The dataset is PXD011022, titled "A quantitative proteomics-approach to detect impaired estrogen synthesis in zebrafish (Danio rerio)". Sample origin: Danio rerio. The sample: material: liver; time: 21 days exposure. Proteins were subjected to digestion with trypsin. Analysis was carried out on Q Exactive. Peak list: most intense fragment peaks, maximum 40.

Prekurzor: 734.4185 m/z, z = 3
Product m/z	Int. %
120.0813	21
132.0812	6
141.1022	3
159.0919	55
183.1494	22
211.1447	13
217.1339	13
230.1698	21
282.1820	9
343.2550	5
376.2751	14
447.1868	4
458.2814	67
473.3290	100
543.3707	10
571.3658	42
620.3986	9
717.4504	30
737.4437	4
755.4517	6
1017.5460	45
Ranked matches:
- (tmt)-LDIPSFDWPIAPFPK(tmt), confident, 99%
Modified residues: a TMT 6/10/11-plex tag on the N-terminus and a TMT 6/10/11-plex tag on K15 | Molecular formula: C103[13C]8H163N19[15N]2O25 | Error: -0.1 ppm | Matched intensity: 96% | Backbone bonds with an ion: 9 of 14 | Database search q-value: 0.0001 | Neutral mass: 2200.234 Da | Residues whose order the peaks leave open: P4-S5, F6-D7, W8-A11
Assigned peaks:
mz,ion
473.3290,y2
458.2814,b2
159.0919,imm W
1017.5460,b7
571.3658,b3
717.4504,y4
183.1494,int(IP-CO)
120.0813,imm F
230.1698,cleaved tag
376.2751,y1
211.1447,int(IP)
543.3707,a3
282.1820,int(PIA)
620.3986,y3
755.4517,b5
343.2550,b1
447.1868,int(PSFD)
737.4437,b5-H2O